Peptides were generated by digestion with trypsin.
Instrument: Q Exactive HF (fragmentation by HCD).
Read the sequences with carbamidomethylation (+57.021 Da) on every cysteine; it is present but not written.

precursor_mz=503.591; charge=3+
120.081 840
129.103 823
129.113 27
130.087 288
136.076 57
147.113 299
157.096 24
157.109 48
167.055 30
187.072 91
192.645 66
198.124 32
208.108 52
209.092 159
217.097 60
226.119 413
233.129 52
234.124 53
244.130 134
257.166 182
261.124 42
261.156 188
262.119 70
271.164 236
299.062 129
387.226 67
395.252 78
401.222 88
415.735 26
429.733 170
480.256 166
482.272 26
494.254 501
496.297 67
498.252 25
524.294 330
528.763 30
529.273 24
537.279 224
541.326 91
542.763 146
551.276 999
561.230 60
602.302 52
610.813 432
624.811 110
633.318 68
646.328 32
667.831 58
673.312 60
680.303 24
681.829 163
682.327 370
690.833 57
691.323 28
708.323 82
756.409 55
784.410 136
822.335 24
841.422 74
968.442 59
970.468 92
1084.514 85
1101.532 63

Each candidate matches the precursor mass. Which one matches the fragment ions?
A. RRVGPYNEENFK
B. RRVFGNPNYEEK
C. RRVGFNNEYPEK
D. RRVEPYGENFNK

D; RRVEPYGENFNK. Totals of matched b and y ions: 5 for A, 3 for B, 3 for C and 12 for D.

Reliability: 99%
Fragment ions:
mz,ion
551.276,b9++
120.081,imm F
129.103,y1-H2O
494.254,b8++
524.294,b4-NH3
147.113,y1
130.087,y1-NH3
271.164,b4++
261.156,y2
429.733,b7++
681.829,b11++
542.763,b9-NH3++
784.410,b6-NH3
244.130,y2-NH3
624.811,b10++
970.468,b8-NH3
541.326,b4
187.072,int(GE)
401.222,b6++
1084.514,b9-NH3
395.252,b3-NH3
262.119,int(NF)
673.312,b11-NH3++
561.230,int(PYGEN)
968.442,y8
667.831,y11-H2O++
136.076,imm Y
234.124,int(NF-CO)
233.129,int(PY-CO)
157.109,b2++
261.124,int(PY)
129.113,a1
482.272,int(RVEP)